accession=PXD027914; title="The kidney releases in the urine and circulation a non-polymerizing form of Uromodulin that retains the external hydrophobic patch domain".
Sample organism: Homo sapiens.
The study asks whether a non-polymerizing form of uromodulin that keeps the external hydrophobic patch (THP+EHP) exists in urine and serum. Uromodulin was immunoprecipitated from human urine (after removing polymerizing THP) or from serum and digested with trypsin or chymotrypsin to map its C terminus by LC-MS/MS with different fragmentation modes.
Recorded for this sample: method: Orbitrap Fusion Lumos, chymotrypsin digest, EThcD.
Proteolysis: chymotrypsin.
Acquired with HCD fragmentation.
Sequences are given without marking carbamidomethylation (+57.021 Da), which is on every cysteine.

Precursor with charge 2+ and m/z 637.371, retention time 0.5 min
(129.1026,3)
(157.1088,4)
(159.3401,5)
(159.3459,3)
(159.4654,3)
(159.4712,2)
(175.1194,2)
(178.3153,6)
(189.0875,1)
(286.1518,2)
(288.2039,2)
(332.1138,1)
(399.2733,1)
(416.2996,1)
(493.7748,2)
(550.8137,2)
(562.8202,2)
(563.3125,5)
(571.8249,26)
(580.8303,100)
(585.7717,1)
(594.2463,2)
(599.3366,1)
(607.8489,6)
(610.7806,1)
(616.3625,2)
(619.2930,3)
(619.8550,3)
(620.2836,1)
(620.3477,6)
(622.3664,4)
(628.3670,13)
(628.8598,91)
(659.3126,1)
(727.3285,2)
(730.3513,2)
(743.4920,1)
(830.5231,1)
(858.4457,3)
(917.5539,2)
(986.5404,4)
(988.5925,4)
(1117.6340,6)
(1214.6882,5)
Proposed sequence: REASSGAAKKRL
Estimated confidence: very strong
PTMs: none
Calculated monoisotopic mass: 1272.7262 Da
Intensity explained: 51%
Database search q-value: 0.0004
Organism: Homo sapiens
Measured neutral mass: 1272.727 Da
Residues the ladder does not order: G6-A7
Fragment ions: 288.2039: y2, 416.2996: y3, 743.4920: y7, 830.5231: y8, 917.5539: y9, 988.5925: y10, 1117.6340: y11, 286.1518: b2, 659.3126: b7, 730.3513: b8, 858.4457: b9, 986.5404: b10, 493.7748: b10^2+, 571.8249: b11^2+, 399.2733: y3-17, 550.8137: y11-17^2+, 562.8202: b11-18^2+, 563.3125: b11-17^2+, 628.3670: precursor-18^2+, 628.8598: precursor-17^2+